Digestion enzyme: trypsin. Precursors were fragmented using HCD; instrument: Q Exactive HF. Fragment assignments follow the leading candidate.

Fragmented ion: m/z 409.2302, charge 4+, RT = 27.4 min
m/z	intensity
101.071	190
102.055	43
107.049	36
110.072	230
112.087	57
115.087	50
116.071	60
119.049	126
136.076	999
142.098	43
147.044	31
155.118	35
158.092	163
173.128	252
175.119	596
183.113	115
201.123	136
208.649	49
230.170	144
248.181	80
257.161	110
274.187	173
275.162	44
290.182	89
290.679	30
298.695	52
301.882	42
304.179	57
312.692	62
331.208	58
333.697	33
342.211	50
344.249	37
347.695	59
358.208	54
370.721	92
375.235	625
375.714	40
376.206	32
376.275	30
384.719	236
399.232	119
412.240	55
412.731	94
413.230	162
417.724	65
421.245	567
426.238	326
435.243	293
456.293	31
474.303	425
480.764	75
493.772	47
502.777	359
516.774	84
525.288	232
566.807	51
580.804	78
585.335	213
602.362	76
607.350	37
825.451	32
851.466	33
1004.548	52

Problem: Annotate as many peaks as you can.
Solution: [(101.071, "Imm-Q"), (110.072, "Imm-H"), (112.087, "Imm-R-NH3"), (136.076, "Imm-Y"), (158.092, "y1-NH3"), (173.128, "int(VT-CO)"), (175.119, "y1"), (183.113, "int(VT-H2O)"), (201.123, "int(VT)"), (230.170, "intact tag"), (257.161, "y2-NH3"), (274.187, "y2"), (304.179, "b3-NH3^2"), (312.692, "b3^2"), (347.695, "b4-NH3^2"), (358.208, "y3-NH3"), (375.235, "y3"), (375.714, "b5-H2O^2"), (376.206, "b5-NH3^2"), (384.719, "b5^2"), (426.238, "b6-H2O^2"), (435.243, "b6^2"), (456.293, "y4-H2O"), (474.303, "y4"), (516.774, "b7^2"), (580.804, "b8^2"), (585.335, "y5-NH3"), (602.362, "y5"), (607.350, "b3-NH3"), (851.466, "b6-H2O")]

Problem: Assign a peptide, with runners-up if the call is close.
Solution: (tmt)-RTHSGTYQVTVR (confidence 99%)

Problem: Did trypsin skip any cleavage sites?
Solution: 1 missed, following R1.

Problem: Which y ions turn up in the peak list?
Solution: y1, y2, y3, y4 and y5.

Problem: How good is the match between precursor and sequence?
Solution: theoretical_mz=409.2297; error=+1.1 ppm.

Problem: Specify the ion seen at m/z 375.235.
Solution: m/z 375.235, ion y3, the last 3 residues (TVR), charge 1+.